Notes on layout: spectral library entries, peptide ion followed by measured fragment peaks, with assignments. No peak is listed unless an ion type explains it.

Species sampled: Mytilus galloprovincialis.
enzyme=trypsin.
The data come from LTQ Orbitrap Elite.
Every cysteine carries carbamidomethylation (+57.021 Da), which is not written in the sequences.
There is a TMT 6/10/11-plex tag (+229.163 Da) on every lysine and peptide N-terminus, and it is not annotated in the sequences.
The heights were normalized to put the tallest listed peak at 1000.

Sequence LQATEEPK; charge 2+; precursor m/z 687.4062
1031.547, 226 <y7>; 903.493, 176 <y6>; 901.483, 427 <b6>; 873.485, 129 <a6>; 832.459, 126 <y5>;
772.439, 289 <b5>; 744.441, 72 <a5>; 643.396, 160 <b4>; 602.371, 124 <y3>; 584.358, 174 <y3-H2O>;
542.349, 258 <b3>; 514.355, 58 <a3>; 473.329, 884 <y2>; 471.312, 257 <b2>; 376.275, 255 <y1>;
343.254, 382 <b1>; 315.260, 271 <a1>; 230.170, 1000 <cleaved tag>
Probability correct: 99%

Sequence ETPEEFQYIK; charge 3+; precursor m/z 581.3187
1090.518, 209 <b7>; 815.396, 653 <b5>; 763.449, 190 <y4-NH3>; 686.356, 806 <b4>; 652.424, 406 <y3>;
489.361, 314 <y2>; 460.260, 425 <b2>; 376.276, 844 <y1>; 230.170, 1000 <cleaved tag>; 136.076, 185 <imm(Y)>;
120.081, 713 <imm(F)>
Probability correct: 99%

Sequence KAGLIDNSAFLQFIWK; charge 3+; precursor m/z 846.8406
1475.866, 115 <b10>; 1328.786, 274 <b9>; 1257.749, 88 <b8>; 1170.724, 153 <b7>; 1063.646, 133 <y6>;
1056.678, 177 <b6>; 950.564, 466 <y5>; 941.643, 120 <b5>; 933.536, 199 <y5-NH3>; 828.573, 189 <b4>;
822.508, 547 <y4>; 800.575, 164 <a4>; 715.489, 105 <b3>; 675.441, 551 <y3>; 658.466, 84 <b2>;
562.356, 1000 <y2>; 545.328, 62 <y2-NH3>; 376.276, 561 <y1>; 242.151, 50 <internal AGL>; 230.171, 371 <cleaved tag>;
159.092, 65 <imm(W)>; 120.081, 295 <imm(F)>; 101.071, 84 <imm(Q)>
Probability correct: 98%

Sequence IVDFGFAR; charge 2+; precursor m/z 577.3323
908.504, 107 <b6>; 880.510, 124 <a6>; 811.405, 246 <y7>; 761.438, 638 <b5>; 712.344, 153 <y6>;
704.416, 154 <b4>; 597.314, 1000 <y5>; 557.349, 538 <b3>; 442.323, 92 <b2>; 433.220, 69 <y4-NH3>;
376.197, 104 <y3-NH3>; 352.163, 49 <internal FGF>; 343.254, 169 <b1>; 320.125, 64 <internal DFG>; 315.259, 245 <a1>;
246.155, 45 <y2>; 230.170, 607 <cleaved tag>; 229.129, 126 <y2-NH3>; 175.119, 429 <y1>; 158.092, 141 <y1-NH3>;
120.081, 639 <imm(F)>; 112.087, 51 <imm(R-NH3)>
Probability correct: 99%

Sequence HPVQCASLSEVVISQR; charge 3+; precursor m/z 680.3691
1117.619, 130 <y10>; 1030.583, 78 <y9>; 991.499, 53 <b7-H2O>; 917.506, 355 <y8>; 851.429, 46 <b5>;
830.466, 67 <y7>; 779.403, 81 <y14-H2O 2+>; 701.427, 146 <y6>; 691.407, 185 <b4>; 602.362, 153 <y5>;
563.350, 364 <b3>; 535.355, 41 <a3>; 503.294, 116 <y4>; 367.229, 487 <b1>; 339.233, 66 <a1>;
325.188, 40 <internal PVQ>; 319.108, 32 <internal CAS>; 316.150, 52 <internal SEV>; 301.095, 64 <internal CAS-H2O>; 286.150, 32 <y2-NH3>;
230.170, 1000 <cleaved tag>; 175.119, 107 <y1>; 133.043, 72 <imm(C(cam))>; 110.071, 206 <imm(H)>; 101.071, 88 <imm(Q)>
Probability correct: 99%